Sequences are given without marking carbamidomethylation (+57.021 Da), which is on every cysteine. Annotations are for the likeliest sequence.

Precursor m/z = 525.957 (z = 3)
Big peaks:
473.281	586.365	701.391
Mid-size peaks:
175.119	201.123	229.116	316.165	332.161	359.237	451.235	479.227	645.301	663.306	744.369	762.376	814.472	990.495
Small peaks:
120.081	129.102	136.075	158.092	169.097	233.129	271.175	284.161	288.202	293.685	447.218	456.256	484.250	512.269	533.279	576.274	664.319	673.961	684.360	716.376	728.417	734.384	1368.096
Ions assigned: 175.119 -> y1 | 288.202 -> y2 | 359.237 -> y3 | 473.281 -> y4 | 586.365 -> y5 | 293.685 -> y5(2+) | 701.391 -> y6 | 814.472 -> y7 | 332.161 -> b3 | 479.227 -> b4 | 576.274 -> b5 | 663.306 -> b6 | 762.376 -> b7 | 990.495 -> b9 | 158.092 -> y1-NH3 | 271.175 -> y2-NH3 | 456.256 -> y4-NH3 | 684.360 -> y6-NH3 | 645.301 -> b6-H2O | 744.369 -> b7-H2O | 233.129 -> a2 | 451.235 -> a4 | 734.384 -> a7 | 169.097 -> int. PA | 201.123 -> int. LD-CO | 229.116 -> int. LD | 284.161 -> int. PSV | 316.165 -> int. PAF | 512.269 -> int. PSVLD | 120.081 -> immonium F | 136.075 -> immonium Y
ID: YPAFPSVLDINAIR (0.95)
Elemental formula: C74H114N18O20 | Explained intensity: 93% | Bond coverage: 11 of 13 | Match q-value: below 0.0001 | Neutral mass: 1574.849 Da | Order not fixed by the main ion series: Y1-A3

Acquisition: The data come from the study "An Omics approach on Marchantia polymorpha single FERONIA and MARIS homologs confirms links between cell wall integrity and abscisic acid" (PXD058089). Organism of origin: Marchantia polymorpha. The sample: run type: fraction series; material: thallus with rhizoids; pooled conditions: Tak-1, Tak-2, Mpfer-1, Mpmri-1; extract: strong cation exchange fractionation; fraction: SCX fraction 8. The proteins underwent trypsin digestion. The spectra come from Q Exactive Plus, and fragmentation was by HCD.